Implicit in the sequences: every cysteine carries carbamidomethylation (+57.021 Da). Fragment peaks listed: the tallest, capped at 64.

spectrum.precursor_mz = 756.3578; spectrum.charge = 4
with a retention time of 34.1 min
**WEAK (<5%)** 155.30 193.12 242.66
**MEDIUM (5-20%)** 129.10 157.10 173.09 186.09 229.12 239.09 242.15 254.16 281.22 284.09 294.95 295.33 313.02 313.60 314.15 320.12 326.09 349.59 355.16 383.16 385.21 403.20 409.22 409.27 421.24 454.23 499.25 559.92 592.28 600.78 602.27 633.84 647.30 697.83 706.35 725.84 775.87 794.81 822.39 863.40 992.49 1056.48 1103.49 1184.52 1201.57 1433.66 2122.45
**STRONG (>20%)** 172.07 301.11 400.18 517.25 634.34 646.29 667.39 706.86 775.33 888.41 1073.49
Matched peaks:
y3: 403.20
y4: 517.25
y5: 646.29
y6: 775.33
y7: 888.41
y9: 1073.49
b2: 172.07
b3: 301.11
b4: 400.18
b5: 499.25
y9-NH3: 1056.48
y10-NH3: 1184.52
y10-H2O^2+: 592.28
b3-NH3: 284.09
b4-NH3: 383.16
internal VG-CO: 129.10
internal VG: 157.10
internal GQ: 186.09
internal EV: 229.12
internal QL: 242.15
internal PR: 254.16
Candidate peptides:
#1 NGEVVGVEPRPGGQNDSQQGQLEENNNR with an M+1 precursor, fairly confident, 85%
Monoisotopic mass: 3020.3932 Da
Intensity explained: 59%
Protein match: F-box/WD repeat-containing protein 7 (FBXW7, Q969H0)
Observed mass: 3021.402 Da (M+1 peak)

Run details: The sample derives from Homo sapiens. Proteolysis was carried out with trypsin. Fragmentation was carried out by HCD.